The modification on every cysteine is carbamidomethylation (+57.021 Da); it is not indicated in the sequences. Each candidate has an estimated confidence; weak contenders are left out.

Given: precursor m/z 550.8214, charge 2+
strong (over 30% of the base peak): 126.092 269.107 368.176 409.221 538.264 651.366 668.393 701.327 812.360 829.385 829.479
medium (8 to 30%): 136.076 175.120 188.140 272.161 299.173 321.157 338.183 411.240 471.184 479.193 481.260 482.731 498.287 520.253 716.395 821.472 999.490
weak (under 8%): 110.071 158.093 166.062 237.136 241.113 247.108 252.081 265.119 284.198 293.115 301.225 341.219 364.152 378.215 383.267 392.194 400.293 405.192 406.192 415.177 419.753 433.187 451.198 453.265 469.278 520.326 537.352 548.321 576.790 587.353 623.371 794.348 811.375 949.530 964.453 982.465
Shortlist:
* TK(ac)LEEK(ac)LR [0.35]
* something else [0.65]
Interpreted peaks:
ion	m/z
immonium K(ac)-NH3	126.092
y_1-NH3	158.093
y_1	175.120
b_2	272.161
y_4	587.353
y_5	716.395
y_6	829.479

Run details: Biological source: Saccharomyces cerevisiae. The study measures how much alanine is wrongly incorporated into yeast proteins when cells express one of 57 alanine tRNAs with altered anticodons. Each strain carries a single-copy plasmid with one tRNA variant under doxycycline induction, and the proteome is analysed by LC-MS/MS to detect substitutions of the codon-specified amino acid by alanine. Recorded for this sample: material: cells; medium: medium lacking leucine and uracil. Digestion was done with trypsin. Setup: Orbitrap Eclipse, HCD.